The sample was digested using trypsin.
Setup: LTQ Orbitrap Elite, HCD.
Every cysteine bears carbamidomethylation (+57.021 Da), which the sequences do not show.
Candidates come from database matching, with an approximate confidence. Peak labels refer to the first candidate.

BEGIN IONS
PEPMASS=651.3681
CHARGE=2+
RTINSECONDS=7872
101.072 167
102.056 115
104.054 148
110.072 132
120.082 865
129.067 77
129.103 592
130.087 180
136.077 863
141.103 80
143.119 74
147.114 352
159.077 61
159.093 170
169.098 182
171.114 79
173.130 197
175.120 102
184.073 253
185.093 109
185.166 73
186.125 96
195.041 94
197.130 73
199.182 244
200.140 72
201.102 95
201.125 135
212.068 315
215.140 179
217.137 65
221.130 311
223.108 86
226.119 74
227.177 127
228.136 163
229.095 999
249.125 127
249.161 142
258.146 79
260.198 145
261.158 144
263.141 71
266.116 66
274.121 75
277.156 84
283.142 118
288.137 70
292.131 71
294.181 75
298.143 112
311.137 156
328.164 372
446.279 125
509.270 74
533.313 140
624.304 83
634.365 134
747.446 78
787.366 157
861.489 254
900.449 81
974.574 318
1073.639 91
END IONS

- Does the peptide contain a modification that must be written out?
  Modifications to report: none.

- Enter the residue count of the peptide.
  It has 11 residues.

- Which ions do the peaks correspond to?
  229.095,b2
129.103,y1-H2O
328.164,b3
147.114,y1
974.574,y8
212.068,b2-NH3
861.489,y7
130.087,y1-NH3
159.093,immonium W
311.137,b3-NH3
260.198,y2
533.313,y4
634.365,y5
446.279,y3
201.102,a2
1073.639,y9
747.446,y6

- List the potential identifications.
  NNVLNLTSWIK, probability 99%

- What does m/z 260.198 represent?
  What appears at m/z 260.198 is y2, namely the last 2 residues (IK), charge 1+.

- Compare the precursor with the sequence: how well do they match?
  Against the calculated m/z of 651.3642, the error is +5.9 ppm.

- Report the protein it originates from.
  Delta 8-(E)-sphingolipid desaturase (SLD1, Q5AEK8), residues 30 to 40.

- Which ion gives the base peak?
  At m/z 229.095: b2, corresponding to the first 2 residues (NN), charge 1+.